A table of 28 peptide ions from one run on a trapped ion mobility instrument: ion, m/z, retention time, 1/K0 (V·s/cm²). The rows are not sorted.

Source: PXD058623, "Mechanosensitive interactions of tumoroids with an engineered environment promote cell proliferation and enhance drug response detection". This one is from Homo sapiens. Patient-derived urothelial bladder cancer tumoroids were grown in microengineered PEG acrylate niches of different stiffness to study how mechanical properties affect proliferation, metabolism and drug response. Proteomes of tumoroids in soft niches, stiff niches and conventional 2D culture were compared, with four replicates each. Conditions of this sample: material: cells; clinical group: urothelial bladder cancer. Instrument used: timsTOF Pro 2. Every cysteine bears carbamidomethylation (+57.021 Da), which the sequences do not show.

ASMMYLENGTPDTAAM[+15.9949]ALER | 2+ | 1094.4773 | 31.8 min | 1.200
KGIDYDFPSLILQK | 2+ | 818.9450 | 35.6 min | 1.056
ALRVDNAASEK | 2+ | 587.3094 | 8.0 min | 0.866
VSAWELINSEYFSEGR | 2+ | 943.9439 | 39.8 min | 1.081
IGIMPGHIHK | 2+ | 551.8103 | 13.5 min | 0.860
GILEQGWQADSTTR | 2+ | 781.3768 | 25.4 min | 0.988
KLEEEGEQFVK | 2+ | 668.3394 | 14.7 min | 0.980
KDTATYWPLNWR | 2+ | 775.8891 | 33.5 min | 0.994
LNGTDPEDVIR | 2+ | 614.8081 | 20.2 min | 0.870
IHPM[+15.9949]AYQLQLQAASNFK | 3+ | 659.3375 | 28.0 min | 0.852
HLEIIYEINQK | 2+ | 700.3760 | 26.4 min | 0.937
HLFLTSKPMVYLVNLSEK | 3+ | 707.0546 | 35.7 min | 0.886
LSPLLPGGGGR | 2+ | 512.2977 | 23.6 min | 0.803
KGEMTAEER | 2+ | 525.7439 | 14.7 min | 0.805
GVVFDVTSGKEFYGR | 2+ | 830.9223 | 29.3 min | 1.074
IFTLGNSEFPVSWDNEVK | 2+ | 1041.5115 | 39.5 min | 1.153
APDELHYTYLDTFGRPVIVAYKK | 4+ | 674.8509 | 31.7 min | 0.893
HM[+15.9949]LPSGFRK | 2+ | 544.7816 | 8.8 min | 0.833
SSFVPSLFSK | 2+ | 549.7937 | 33.9 min | 0.852
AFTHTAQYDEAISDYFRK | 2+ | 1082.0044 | 28.7 min | 1.220
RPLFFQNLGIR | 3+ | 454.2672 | 32.8 min | 0.756
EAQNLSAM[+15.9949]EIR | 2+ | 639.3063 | 13.6 min | 0.887
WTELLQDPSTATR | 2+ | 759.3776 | 28.2 min | 0.988
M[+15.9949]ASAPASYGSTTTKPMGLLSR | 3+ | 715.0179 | 23.2 min | 0.853
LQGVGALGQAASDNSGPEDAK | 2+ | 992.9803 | 20.9 min | 1.098
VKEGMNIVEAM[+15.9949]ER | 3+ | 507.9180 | 15.4 min | 0.779
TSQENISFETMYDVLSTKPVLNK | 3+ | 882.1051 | 39.2 min | 1.010
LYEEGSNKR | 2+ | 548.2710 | 5.6 min | 0.870